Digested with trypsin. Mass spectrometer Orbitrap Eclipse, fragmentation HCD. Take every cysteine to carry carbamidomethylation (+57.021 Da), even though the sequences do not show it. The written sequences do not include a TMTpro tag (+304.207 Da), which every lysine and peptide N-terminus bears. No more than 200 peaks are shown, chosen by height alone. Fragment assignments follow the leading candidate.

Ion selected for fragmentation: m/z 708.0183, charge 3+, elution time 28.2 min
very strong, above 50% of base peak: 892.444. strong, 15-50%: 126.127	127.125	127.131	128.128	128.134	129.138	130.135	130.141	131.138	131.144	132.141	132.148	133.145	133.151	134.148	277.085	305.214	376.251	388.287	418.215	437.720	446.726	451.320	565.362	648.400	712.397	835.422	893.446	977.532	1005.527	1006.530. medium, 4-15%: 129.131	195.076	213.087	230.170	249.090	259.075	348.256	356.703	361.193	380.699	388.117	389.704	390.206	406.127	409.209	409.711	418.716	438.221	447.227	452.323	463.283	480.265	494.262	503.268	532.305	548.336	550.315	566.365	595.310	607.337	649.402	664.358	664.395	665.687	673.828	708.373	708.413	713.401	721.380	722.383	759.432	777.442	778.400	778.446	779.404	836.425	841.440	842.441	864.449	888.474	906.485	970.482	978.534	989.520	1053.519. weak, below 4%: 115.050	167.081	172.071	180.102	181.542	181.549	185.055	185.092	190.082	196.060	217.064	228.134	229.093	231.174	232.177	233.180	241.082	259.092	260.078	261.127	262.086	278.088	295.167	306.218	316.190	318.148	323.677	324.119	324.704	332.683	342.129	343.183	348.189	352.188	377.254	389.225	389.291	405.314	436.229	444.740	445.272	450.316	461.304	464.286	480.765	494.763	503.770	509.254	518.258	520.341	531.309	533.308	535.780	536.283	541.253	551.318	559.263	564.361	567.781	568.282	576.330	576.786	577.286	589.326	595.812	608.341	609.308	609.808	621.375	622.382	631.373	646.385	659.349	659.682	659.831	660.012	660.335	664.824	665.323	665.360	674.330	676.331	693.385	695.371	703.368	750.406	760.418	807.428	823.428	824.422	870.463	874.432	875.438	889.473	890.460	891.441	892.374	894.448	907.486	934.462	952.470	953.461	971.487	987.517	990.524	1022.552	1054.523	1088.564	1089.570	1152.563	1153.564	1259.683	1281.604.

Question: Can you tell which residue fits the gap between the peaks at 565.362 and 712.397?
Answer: It works out to 147.035, which fits methionine (M) with oxidation (residue mass 147.035).

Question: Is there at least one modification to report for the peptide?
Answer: Yes, the peptide bears oxidation on M11 and oxidation on M14.

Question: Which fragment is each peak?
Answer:
451.320	y1
565.362	y2
712.397	y3
356.703	y3++
841.440	y4
970.482	y5
559.263	y6++
376.251	b1
463.283	b2
550.315	b3
607.337	b4
664.358	b5
721.380	b6
778.400	b7
835.422	b8
892.444	b9
1005.527	b10
1152.563	b11
1281.604	b12
548.336	y2-NH3
648.400	y3-CH4SO
695.371	y3-NH3
324.704	y3-CH4SO++
348.189	y3-NH3++
777.442	y4-CH4SO
823.428	y4-H2O
906.485	y5-CH4SO
952.470	y5-H2O
953.461	y5-NH3
1053.519	y6-CH4SO
445.272	b2-H2O
532.305	b3-H2O
589.326	b4-H2O
703.368	b6-H2O
874.432	b9-H2O
987.517	b10-H2O
1088.564	b11-CH4SO
348.256	a1
693.385	a6
750.406	a7
807.428	a8
864.449	a9
977.532	a10
115.050	int(GG)
172.071	int(GGG)
228.134	int(GGL)
229.093	int(GGGG)
241.082	int(EE-H2O)
249.090	int(M[Oxidation]E-CO)
259.075	int(M[Oxidation]E-H2O)
259.092	int(EE)
261.127	int(LM[Oxidation])
262.086	int(M[Oxidation]N)
277.085	int(M[Oxidation]E)
318.148	int(GLM[Oxidation])
388.117	int(M[Oxidation]EE-H2O)
406.127	int(M[Oxidation]EE)
305.214	tag ion
126.127	reporter ion
127.125	reporter ion
127.131	reporter ion
128.128	reporter ion
128.134	reporter ion
129.131	reporter ion
129.138	reporter ion
130.135	reporter ion
130.141	reporter ion
131.138	reporter ion
131.144	reporter ion
132.141	reporter ion
132.148	reporter ion
133.145	reporter ion
133.151	reporter ion
134.148	reporter ion
260.078	int(M[Oxidation]E-H2O) M+1
278.088	int(M[Oxidation]E) M+1
306.218	tag ion M+1
377.254	b1 M+1
452.323	y1 M+1
464.286	b2 M+1
533.308	b3-H2O M+1
551.318	b3 M+1
566.365	y2 M+1
608.341	b4 M+1
649.402	y3-CH4SO M+1
713.401	y3 M+1
722.383	b6 M+1
778.446	y4-CH4SO M+1
779.404	b7 M+1
836.425	b8 M+1
842.441	y4 M+1
875.438	b9-H2O M+1
893.446	b9 M+1
894.448	b9 M+2
907.486	y5-CH4SO M+1
971.487	y5 M+1
978.534	a10 M+1
1006.530	b10 M+1
1054.523	y6-CH4SO M+1
1089.570	b11-CH4SO M+1
1153.564	b11 M+1

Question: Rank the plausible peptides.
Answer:
- ASSGGGGGGLM[Oxidation]EEM[Oxidation]NK, 99%

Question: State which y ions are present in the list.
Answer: y1, y2, y3, y4, y5 and y6.